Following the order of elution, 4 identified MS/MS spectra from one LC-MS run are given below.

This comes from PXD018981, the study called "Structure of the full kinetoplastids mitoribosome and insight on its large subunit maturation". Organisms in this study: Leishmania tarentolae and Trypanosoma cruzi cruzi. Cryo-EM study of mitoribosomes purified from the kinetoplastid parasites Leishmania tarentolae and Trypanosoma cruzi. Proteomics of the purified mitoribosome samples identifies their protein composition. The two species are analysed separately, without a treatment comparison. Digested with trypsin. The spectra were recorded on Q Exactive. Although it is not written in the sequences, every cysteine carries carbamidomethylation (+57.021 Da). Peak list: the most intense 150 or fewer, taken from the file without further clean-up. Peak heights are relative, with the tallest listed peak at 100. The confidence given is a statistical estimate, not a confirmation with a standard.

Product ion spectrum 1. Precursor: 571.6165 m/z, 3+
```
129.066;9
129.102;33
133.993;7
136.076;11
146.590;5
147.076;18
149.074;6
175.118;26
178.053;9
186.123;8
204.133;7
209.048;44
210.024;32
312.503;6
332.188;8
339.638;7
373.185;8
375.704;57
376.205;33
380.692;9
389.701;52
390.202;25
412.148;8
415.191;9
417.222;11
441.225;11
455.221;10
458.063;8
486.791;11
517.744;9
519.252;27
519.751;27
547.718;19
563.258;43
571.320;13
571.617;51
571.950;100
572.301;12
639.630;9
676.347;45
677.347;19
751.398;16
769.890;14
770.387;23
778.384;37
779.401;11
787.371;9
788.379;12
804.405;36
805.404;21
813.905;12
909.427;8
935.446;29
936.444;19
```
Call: SSGVRGPHMQLMQER - 90%
Ion assignments: y1 +R = 175.12, y4 +MQE = 563.26, y5 +L = 676.35, y6 +Q = 804.41, y7 +M = 935.45, y13++ = 769.89, b8 = 778.38, b8++ = 389.70, b9 +M = 909.43, b9++ = 455.22, b10++ +Q = 519.25, y3-NH3 = 415.19, y6-NH3 = 787.37, b8-H2O++ = 380.69, a2 = 147.08, precursor+++ = 571.62, b8++ 13C = 390.20, b10++ 13C = 519.75, precursor+++ 13C = 571.95, y5 13C = 677.35, y13++ 13C = 770.39, y6 13C = 805.40, y7 13C = 936.44

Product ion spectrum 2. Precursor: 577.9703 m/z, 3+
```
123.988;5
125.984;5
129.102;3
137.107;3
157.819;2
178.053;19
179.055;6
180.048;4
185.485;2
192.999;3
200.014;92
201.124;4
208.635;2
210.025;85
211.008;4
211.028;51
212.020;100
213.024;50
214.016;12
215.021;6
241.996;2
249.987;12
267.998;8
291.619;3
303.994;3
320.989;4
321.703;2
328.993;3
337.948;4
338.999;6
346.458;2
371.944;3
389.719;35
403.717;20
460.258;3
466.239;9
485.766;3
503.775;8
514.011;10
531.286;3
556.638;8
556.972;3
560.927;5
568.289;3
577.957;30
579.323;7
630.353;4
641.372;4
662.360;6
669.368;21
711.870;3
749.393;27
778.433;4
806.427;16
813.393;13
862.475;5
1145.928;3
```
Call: VERVGQHISM(ox)IGFSR - 90%
Ion assignments: y4 = 466.24, y7 +SM(ox)I = 813.39, b6 = 669.37, b7 +H = 806.43, b7++ = 403.72, b8++ +I = 460.26, b9++ +S = 503.78, y6-CH4SO = 662.36, y7-CH4SO = 749.39, y8-CH4SO = 862.48, b10-H2O++ = 568.29, a2 = 201.12, a6 = 641.37, a7 = 778.43, precursor-CH4SO+++ = 556.64, precursor-CH4SO+++ 13C = 556.97

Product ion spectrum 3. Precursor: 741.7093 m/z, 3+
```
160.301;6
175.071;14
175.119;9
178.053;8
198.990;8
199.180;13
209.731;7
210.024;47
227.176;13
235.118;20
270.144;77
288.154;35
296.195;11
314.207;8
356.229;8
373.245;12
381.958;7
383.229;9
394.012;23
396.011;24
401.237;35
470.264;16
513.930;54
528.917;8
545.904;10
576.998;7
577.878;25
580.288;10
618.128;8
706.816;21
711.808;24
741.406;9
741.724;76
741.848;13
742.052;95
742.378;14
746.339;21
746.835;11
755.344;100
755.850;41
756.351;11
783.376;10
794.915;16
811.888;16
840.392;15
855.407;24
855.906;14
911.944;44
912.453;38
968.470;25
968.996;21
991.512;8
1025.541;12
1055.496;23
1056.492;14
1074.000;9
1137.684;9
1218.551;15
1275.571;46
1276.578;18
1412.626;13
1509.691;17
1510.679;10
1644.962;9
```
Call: SSLILSLPHGYSGAGPEHSSAR - 99%
Ion assignments: y1 +R = 175.12, y7 = 783.38, y8 +G = 840.39, y10 +GA = 968.47, y11 +S = 1055.50, y12 +Y = 1218.55, y13 +G = 1275.57, y14 +H = 1412.63, y14++ = 706.82, y15 +P = 1509.69, y15++ = 755.34, y16++ +L = 811.89, y17++ +S = 855.41, y18++ +L = 911.94, b2 +SS = 175.07, b3 +L = 288.15, b4 +I = 401.24, y15-H2O++ = 746.34, b3-H2O = 270.14, b4-H2O = 383.23, a4 = 373.25, internal LI-CO = 199.18, internal LI = 227.18, internal PH = 235.12, internal SLI-H2O = 296.20, internal SLI = 314.21, y15-H2O++ 13C = 746.84, y15++ 13C = 755.85, y15++ 13C2 = 756.35, y17++ 13C = 855.91, y18++ 13C = 912.45, y11 13C = 1056.49, y13 13C = 1276.58

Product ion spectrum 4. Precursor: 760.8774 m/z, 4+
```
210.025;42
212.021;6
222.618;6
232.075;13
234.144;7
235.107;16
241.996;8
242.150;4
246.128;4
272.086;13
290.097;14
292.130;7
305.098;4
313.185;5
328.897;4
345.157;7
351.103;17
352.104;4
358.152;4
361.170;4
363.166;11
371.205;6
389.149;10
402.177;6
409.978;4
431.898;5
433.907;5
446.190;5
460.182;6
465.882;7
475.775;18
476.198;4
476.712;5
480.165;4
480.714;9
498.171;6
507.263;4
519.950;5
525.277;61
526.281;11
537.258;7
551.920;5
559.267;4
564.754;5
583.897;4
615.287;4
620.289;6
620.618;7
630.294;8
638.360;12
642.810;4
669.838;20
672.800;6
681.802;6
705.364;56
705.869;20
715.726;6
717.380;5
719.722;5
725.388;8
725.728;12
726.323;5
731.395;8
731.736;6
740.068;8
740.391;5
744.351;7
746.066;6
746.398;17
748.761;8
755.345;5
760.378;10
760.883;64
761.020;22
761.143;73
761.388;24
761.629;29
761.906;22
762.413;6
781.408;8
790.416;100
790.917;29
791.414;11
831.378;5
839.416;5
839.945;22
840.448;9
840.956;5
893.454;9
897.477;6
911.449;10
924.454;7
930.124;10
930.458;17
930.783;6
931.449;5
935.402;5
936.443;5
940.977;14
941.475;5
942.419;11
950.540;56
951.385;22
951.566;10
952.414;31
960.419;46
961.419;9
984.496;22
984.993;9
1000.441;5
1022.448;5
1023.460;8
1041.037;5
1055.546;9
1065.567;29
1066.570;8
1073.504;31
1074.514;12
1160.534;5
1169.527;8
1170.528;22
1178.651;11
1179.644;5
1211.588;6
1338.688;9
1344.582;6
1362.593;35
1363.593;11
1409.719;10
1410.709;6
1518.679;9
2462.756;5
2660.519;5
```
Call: AYQLMHSEISSDVGIACIDPSKLPGHSK - 99%
Ion assignments: y2 +SK = 234.14, y3 +H = 371.21, y5 +PG = 525.28, y6 +L = 638.36, y9 +PSK = 950.54, y9++ = 475.78, y10 +D = 1065.57, y11 +I = 1178.65, y12 +C = 1338.69, y12++ = 669.84, y13 +A = 1409.72, y13++ = 705.36, y15++ +GI = 790.42, y16++ +V = 839.95, y17++ +D = 897.48, y18++ +S = 940.98, y19++ +S = 984.50, y20++ +I = 1041.04, y25+++ = 893.45, b2 +AY = 235.11, b3 +Q = 363.17, b6 +LMH = 744.35, b7 +S = 831.38, b8 +E = 960.42, b8++ = 480.71, b9 +I = 1073.50, b9++ = 537.26, b10 +S = 1160.53, b12 +SD = 1362.59, b12++ = 681.80, b14 +VG = 1518.68, b23+++ = 839.42, b26+++ +PGH = 936.44, y5-H2O = 507.26, y15-H2O++ = 781.41, b3-H2O = 345.16, b8-H2O = 942.42, b11-H2O++ = 615.29, b12-H2O = 1344.58, b12-H2O++ = 672.80, internal AC = 232.08, internal QL = 242.15, internal SSD-H2O = 272.09, internal SSD = 290.10, internal YQ = 292.13, internal PSK = 313.19, internal CID = 389.15, internal GIAC = 402.18, internal ACID = 460.18, y5 13C = 526.28, y13++ 13C = 705.87, y15++ 13C = 790.92, y15++ 13C2 = 791.41, y16++ 13C = 840.45, y16++ 13C2 = 840.96, y18++ 13C = 941.48, b8 13C = 961.42, y19++ 13C = 984.99, y10 13C = 1066.57, b9 13C = 1074.51, y11 13C = 1179.64, b12 13C = 1363.59